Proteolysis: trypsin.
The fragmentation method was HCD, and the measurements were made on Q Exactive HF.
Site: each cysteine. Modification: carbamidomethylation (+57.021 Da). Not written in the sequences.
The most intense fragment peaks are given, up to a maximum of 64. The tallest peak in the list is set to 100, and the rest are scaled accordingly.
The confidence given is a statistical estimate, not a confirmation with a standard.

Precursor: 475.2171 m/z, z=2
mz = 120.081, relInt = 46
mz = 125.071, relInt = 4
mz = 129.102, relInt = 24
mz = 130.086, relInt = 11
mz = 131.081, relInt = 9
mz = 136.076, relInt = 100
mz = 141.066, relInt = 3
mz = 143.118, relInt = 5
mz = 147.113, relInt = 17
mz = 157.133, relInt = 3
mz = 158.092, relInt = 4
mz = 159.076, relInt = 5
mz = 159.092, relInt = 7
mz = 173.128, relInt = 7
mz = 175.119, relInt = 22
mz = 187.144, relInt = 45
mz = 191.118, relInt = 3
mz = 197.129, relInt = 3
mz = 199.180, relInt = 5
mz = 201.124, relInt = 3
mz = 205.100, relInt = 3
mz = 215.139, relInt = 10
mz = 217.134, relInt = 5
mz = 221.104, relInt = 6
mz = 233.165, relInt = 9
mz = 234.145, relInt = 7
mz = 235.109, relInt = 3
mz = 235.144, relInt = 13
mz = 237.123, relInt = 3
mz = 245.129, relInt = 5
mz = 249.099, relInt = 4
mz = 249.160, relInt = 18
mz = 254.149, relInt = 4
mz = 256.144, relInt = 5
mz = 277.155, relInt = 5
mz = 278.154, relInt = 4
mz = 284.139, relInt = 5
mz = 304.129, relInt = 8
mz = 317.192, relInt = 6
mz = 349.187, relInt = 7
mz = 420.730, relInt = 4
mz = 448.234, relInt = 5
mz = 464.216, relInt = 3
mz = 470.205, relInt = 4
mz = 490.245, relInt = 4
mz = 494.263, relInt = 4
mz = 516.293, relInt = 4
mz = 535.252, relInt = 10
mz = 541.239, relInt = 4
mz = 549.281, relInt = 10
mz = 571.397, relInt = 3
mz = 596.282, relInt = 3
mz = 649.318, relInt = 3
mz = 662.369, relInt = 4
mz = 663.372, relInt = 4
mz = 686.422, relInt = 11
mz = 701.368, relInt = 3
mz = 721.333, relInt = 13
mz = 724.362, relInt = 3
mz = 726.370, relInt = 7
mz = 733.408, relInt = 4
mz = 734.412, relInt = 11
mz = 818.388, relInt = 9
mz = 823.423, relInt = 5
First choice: MPWADAMK (confidence 90%)
Modifications: none | Chemical formula: C42H64N10O11S2 | Precursor error: -0.1 ppm | Share of listed intensity explained: 18% | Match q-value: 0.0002 | Observed mass: 948.420 Da | Residues whose order the peaks leave open: none
Peak assignments: 129.102 is y(1)-H2O, 130.086 is y(1)-NH3, 147.113 is y(1), 159.092 is immonium W, 278.154 is y(2), 349.187 is y(3), 464.216 is y(4), 535.252 is y(5), 721.333 is y(6), 818.388 is y(7)